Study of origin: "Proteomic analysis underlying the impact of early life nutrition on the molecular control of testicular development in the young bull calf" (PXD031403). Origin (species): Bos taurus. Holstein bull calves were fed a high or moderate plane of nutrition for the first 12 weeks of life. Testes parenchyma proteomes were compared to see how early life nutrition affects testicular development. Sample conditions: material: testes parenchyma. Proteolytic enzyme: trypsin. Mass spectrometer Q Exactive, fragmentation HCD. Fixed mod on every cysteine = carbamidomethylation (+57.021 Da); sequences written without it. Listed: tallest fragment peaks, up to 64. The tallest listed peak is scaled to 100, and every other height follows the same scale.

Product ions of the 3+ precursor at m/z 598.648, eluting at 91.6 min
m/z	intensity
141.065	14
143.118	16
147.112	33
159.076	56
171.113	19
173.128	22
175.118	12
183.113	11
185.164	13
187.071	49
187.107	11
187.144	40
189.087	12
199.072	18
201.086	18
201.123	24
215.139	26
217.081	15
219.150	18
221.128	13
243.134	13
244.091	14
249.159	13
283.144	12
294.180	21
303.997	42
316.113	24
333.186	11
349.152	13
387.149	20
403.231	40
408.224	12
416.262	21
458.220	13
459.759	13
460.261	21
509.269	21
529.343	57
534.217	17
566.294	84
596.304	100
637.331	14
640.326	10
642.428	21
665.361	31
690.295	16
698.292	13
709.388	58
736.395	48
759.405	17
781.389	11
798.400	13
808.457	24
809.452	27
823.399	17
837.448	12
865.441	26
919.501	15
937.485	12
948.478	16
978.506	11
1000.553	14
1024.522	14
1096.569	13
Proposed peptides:
- TLQDLSASLEAVYGQAK - 0.99
Modified residues: none; Molecular formula: C78H128N20O28; Calculated mass: 1792.9207 Da; Intensity explained: 30%; Backbone bonds with an ion: 9 of 16; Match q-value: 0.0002; Neutral mass: 1792.922 Da; Stretches of unproven order: T1-L2, Q3-D4, L5-S8, G14-A16
Matched peaks: y1 at 147.112; y4 at 403.231; y5 at 566.294; y6 at 665.361; y6^2 at 333.186; y7 at 736.395; y8 at 865.441; y9 at 978.506; b2 at 215.139; b4 at 458.220; y2-NH3 at 201.123; y15-H2O^2 at 781.389; b6-H2O at 640.326; b8-H2O at 798.400; a2 at 187.144; int. YGQ at 349.152
Probably co-isolated: DAEAFYASEVLSTNFK (3+), giving b2 at 187.071; y2 at 294.180; b3 at 316.113; b4 at 387.149; y3 at 408.224; y4 at 509.269; b5 at 534.217; y5 at 596.304; y6 at 709.388; y7 at 808.457